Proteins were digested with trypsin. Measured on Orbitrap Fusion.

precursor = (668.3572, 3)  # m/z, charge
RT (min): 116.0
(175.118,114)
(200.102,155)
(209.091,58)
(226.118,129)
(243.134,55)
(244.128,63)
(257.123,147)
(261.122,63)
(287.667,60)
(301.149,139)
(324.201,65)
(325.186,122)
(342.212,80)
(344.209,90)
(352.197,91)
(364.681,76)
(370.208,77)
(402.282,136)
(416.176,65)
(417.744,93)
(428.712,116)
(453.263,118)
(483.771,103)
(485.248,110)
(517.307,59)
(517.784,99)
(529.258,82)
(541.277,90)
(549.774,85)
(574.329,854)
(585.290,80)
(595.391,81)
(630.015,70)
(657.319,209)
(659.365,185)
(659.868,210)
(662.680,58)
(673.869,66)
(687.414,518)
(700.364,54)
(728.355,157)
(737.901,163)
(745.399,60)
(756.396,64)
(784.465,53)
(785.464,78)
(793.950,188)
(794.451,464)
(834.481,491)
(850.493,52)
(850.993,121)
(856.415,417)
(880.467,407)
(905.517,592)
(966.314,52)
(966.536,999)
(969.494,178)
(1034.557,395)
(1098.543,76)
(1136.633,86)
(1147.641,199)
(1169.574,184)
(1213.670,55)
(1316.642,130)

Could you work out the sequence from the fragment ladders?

Precursor neutral mass is 2002.050 Da (m/z 668.3572, charge state 3+).

y ladder, read from the C-terminal end, beginning with water plus a proton (19.018):
y1 175.118: +156.100 = R
y3 402.282: +227.164 = a gap, perhaps K + V
y4 517.307: +115.025 = D
y5 574.329: +57.022 = G
y6 687.414: +113.085 = L/I
y7 834.481: +147.067 = F
y8 905.517: +71.036 = A
y9 1034.557: +129.040 = E
y10 1147.641: +113.084 = L/I
Subtract the last y ion from the whole peptide (MH+): 855.42 = a stretch of undetermined residues

From the N-terminus, the b series, with one proton (1.007) as its origin:
b2 244.128: +243.121 = a gap, perhaps D + K, or G + W, or R + S
b3 301.149: +57.021 = G
b4 416.176: +115.027 = D
b5 529.258: +113.082 = L/I
b 657.319: +128.061 = a gap, perhaps Q, or A + G
b 728.355: +71.036 = A
b 856.415: +128.060 = Q
b 969.494: +113.079 = L/I
b 1098.543: +129.049 = E
b 1169.574: +71.031 = A
b 1316.642: +147.068 = F

Putting the steps together: <243.121>GDL<128.061>AQLEAFLGD<227.164>R. This is not a full sequence. L is written for L/I.

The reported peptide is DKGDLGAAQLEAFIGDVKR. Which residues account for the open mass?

- DK: calculated 243.122, observed 243.121
- GA: calculated 128.059, observed 128.061
- VK: calculated 227.163, observed 227.164
Total: 2002.048 Da calculated, 2002.050 Da from the precursor.

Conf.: 0.99
Assigned peaks: 175.118 [y1] | 226.118 [b2-H2O] | 243.134 [internal-LE] | 244.128 [b2] | 287.667 [y5^2+] | 301.149 [b3] | 344.209 [y6^2+] | 364.681 [b8^2+] | 402.282 [y3] | 416.176 [b4] | 417.744 [y7^2+] | 428.712 [b9^2+] | 453.263 [y8^2+] | 485.248 [b10^2+] | 517.307 [y4] | 517.784 [y9^2+] | 529.258 [b5] | 549.774 [b11^2+] | 574.329 [y5] | 585.290 [b12^2+] | 630.015 [y18^3+] | 657.319 [b7] | 662.680 [p-NH3^3+] | 673.869 [y12^2+] | 687.414 [y6] | 700.364 [a8] | 728.355 [b8] | 737.901 [y14^2+] | 794.451 [y15^2+] | 834.481 [y7] | 856.415 [b9] | 880.467 [y17^2+] | 905.517 [y8] | 969.494 [b10] | 1034.557 [y9] | 1098.543 [b11] | 1147.641 [y10] | 1169.574 [b12] | 1316.642 [b13]
Likely interfering peptide: QAGIPLTFYGIR/2 at m/z 668.37, with 200.102 [b2] | 257.123 [b3] | 370.208 [b4] | 756.396 [y6] | 966.536 [y8]